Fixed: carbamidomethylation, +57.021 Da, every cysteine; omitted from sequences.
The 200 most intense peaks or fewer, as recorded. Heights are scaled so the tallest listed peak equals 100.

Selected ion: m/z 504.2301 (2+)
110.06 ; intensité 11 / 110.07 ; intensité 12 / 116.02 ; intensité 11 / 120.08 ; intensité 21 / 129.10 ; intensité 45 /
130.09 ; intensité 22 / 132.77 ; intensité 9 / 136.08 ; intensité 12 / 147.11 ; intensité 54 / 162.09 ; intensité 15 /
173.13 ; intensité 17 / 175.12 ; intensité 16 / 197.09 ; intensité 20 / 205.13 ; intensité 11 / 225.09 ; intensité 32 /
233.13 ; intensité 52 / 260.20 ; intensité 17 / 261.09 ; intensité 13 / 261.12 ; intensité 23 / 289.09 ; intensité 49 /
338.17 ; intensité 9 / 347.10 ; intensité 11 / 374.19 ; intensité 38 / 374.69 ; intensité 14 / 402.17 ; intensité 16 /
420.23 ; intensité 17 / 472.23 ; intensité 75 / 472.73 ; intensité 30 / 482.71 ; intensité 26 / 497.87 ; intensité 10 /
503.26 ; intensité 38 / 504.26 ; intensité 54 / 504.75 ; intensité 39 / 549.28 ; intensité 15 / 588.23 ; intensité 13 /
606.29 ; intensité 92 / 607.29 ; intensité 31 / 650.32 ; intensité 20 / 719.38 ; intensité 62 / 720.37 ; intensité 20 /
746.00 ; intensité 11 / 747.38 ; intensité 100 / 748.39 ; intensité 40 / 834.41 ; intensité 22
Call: [Delta:H(2)C(2)]-M[Oxidation]DLGECLK
Reliability: 0.90
Monoisotopic mass: 1006.4464 Da; Precursor mass error: -0.7 ppm; Matched intensity: 51%; Cleavages seen: 7 of 7; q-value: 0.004; Protein match: Putative RNA-binding protein Luc7-like 2 (LUC7L2, Q9Y383); Position in protein: 54-61; Taxon: Homo sapiens
Ions assigned: y5 606.29 | prec-CH4SO²⁺ 472.23 | y6 719.38 | y1 147.11 | b2 289.09 | y1-H2O 129.10 | b2-CH4SO 225.09 | y5 isotope 607.29 | prec-CH4SO²⁺ isotope 472.73 | y1-NH3 130.09 | y7 834.41 | y6 isotope 720.37 | y3 420.23 | y2 260.20 | b3 402.17 | y4 549.28 | b5 588.23 | a2 261.09 | int. GEC 347.10 | b3-CH4SO 338.17

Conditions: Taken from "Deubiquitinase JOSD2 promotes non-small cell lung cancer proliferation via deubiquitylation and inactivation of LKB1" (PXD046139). In terms of species, the sample is from Homo sapiens. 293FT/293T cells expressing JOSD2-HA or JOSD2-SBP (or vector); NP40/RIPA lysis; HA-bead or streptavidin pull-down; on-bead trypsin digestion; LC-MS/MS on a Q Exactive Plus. Sample details: material: cell lysate affinity pull-down. Enzyme: trypsin. The instrument in this experiment was Q Exactive Plus; ions were fragmented by HCD.